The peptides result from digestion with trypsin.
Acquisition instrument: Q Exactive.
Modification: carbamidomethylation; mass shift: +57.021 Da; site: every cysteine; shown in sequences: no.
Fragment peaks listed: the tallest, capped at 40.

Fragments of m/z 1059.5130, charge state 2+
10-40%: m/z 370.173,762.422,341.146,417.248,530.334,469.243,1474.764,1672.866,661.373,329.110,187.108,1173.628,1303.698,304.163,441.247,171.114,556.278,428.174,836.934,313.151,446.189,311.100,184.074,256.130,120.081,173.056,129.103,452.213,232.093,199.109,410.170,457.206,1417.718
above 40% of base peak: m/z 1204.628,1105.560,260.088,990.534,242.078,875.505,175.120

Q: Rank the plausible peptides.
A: DGSVSPTGNVVDDLTMLLER (0.90)

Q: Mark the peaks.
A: 171.114: int. PT-CO | 173.056: b2 | 175.120: y1 | 187.108: int. SV | 199.109: int. PT | 232.093: a3 | 242.078: b3-H2O | 256.130: int. PTG | 260.088: b3 | 304.163: y2 | 341.146: b4-H2O | 370.173: int. PTGN | 417.248: y3 | 446.189: b5 | 469.243: int. PTGNV | 530.334: y4 | 661.373: y5 | 762.422: y6 | 836.934: y15++ | 875.505: y7 | 990.534: y8 | 1105.560: y9 | 1204.628: y10 | 1303.698: y11 | 1474.764: y13 | 1672.866: y15

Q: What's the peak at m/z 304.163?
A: The peak at m/z 304.163 is y2: the last 2 residues (ER), charge 1+.

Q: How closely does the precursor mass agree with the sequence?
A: Taking 1059.5228 as the calculated m/z, the error equals -9.3 ppm.

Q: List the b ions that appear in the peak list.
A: b2, b3 and b5.

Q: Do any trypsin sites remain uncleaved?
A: No site was missed.